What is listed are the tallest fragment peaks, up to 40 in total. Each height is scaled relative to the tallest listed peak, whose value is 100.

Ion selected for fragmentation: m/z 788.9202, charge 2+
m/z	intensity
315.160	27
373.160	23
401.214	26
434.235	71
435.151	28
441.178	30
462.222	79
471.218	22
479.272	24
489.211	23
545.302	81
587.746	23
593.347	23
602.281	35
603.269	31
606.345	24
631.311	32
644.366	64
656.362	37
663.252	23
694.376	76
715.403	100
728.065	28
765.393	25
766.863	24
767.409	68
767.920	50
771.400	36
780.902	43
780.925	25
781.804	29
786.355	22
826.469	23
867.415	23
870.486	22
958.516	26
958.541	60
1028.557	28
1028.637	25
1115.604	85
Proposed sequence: FSNISAAK(+43.01)AVADAIR
Probability: 40%
Other contenders: none of these, probability 60%
Precursor neutral mass: 1575.826 Da
Peak identities: {"401.214": "internal SAAK(+43.01)", "479.272": "y9++", "545.302": "y5+", "602.281": "b6-H2O+", "603.269": "b6-NH3+", "644.366": "y6+", "715.403": "y7+", "1115.604": "y11+"}

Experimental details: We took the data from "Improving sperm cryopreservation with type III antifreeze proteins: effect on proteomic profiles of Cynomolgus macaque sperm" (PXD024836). Sample details: organism: Macaca fascicularis; material: sperm. The enzyme used for digestion was trypsin. Instrument of acquisition: timsTOF Pro.